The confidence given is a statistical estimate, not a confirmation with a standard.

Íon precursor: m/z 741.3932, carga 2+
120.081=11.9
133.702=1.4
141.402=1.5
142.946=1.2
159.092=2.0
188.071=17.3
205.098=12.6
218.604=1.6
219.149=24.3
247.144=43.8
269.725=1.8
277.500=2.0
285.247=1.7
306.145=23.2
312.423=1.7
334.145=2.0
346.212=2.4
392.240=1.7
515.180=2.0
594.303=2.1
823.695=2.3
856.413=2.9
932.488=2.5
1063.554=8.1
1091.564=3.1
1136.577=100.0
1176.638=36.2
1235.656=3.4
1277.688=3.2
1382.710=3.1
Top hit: VFVPYRDSVLTW 99%
Elemental formula: C72H104N16O18; Calculated mass: 1480.7715 Da; Mass error: +0.3 ppm; Share of listed intensity explained: 85%; From protein: Kinesin-like protein KIF16B (KIF16B, Q96L93); Residues: 306-317; Organism: Homo sapiens; Neutral mass: 1480.772 Da
Assignments: 1136.58 y9 | 247.14 b2 | 1176.64 b10 | 219.15 a2 | 306.15 y2 | 205.10 y1 | 120.08 F immonium | 1063.55 b9 | 1235.66 y10 | 1277.69 b11 | 1382.71 y11 | 346.21 b3 | 159.09 W immonium

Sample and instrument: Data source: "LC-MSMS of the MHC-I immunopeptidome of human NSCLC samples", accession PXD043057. The analysed material came from Homo sapiens. Sample details: material: lung tumor tissue; clinical group: non-small cell lung carcinoma; extract: MHC class I immunoprecipitation (W6/32), eluted peptides. Which protease was used? None; the peptides were measured undigested. Acquisition instrument: orbitrap.